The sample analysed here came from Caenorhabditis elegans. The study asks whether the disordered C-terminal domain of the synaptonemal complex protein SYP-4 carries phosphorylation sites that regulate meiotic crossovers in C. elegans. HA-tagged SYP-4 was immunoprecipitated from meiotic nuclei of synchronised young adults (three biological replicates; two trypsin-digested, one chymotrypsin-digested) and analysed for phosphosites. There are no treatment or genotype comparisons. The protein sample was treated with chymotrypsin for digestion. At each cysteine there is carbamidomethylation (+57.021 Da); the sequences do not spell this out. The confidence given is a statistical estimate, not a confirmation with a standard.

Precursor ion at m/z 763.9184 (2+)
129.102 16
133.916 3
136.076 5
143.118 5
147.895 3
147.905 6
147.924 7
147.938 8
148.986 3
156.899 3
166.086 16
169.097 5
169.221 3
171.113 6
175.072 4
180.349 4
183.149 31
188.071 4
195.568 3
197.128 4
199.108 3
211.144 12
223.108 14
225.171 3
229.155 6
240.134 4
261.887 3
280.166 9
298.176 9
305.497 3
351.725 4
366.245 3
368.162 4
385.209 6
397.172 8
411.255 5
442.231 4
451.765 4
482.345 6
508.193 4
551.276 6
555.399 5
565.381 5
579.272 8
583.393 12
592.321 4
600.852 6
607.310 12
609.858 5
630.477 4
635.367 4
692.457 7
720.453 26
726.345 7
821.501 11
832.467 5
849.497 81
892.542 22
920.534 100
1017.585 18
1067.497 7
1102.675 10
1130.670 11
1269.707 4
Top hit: RLIVTHEAPISSGF, 0.99
Precursor mass error: -2.0 ppm | Share of listed intensity explained: 72% | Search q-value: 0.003 | Protein match: 2-oxoisovalerate dehydrogenase subunit beta, mitochondrial (bckd-1b, Q93619) | Protein's organism: Caenorhabditis elegans | Measured neutral mass: 1525.822 Da | Peptide ends: one end was not made by the enzyme | Stretches of unproven order: R1-V4
Fragment matches:
mz,ion
920.534,b(8)
849.497,b(7)
183.149,PI-CO internal
720.453,b(6)
892.542,a(8)
1017.585,b(9)
166.086,y(1)
223.108,y(2)
583.393,b(5)
607.310,y(6)
211.144,PI internal
821.501,a(7)
1130.670,b(10)
1102.675,a(10)
298.176,PIS internal
280.166,PIS-H2O internal
397.172,y(4)
692.457,a(6)
482.345,b(4)
385.209,PISS internal
555.399,a(5)
565.381,b(5)-H2O
169.097,AP internal
832.467,b(7)-NH3
451.765,b(8)-H2O++
175.072,SS internal
442.231,PISSG internal